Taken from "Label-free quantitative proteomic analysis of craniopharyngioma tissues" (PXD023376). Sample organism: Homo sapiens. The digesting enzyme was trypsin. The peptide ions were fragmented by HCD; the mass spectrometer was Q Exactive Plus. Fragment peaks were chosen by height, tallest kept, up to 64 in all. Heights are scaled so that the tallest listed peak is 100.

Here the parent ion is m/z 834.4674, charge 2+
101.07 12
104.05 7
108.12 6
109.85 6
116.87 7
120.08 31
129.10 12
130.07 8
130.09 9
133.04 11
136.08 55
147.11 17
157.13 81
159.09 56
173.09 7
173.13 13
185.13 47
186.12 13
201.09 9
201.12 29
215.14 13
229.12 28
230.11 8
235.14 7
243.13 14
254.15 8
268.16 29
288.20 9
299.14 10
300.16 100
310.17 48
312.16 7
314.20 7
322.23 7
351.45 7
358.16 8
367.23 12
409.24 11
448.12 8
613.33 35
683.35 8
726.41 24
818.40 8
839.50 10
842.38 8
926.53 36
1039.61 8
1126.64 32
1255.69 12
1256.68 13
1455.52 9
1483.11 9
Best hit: ALDLESLSLLGFVYK, 0.99
Mods: none | Formula: C79H126N16O23 | Calculated monoisotopic mass: 1666.9182 Da | Error: +1.2 ppm | Share of listed intensity explained: 68% | Backbone bonds with an ion: 12 of 14 | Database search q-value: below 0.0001
Peak annotations: 120.08 (Imm-F), 129.10 (y1-H2O), 130.09 (y1-NH3), 136.08 (Imm-Y), 147.11 (y1), 157.13 (a2), 173.13 (int(SL-CO)), 185.13 (b2), 201.12 (int(SL)), 215.14 (int(LE-CO)), 229.12 (int(LD)), 243.13 (int(LE)), 300.16 (b3), 310.17 (y2), 314.20 (int(LSL)), 409.24 (y3), 613.33 (y5), 726.41 (y6), 839.50 (y7), 926.53 (y8), 1039.61 (y9), 1126.64 (y10), 1255.69 (y11)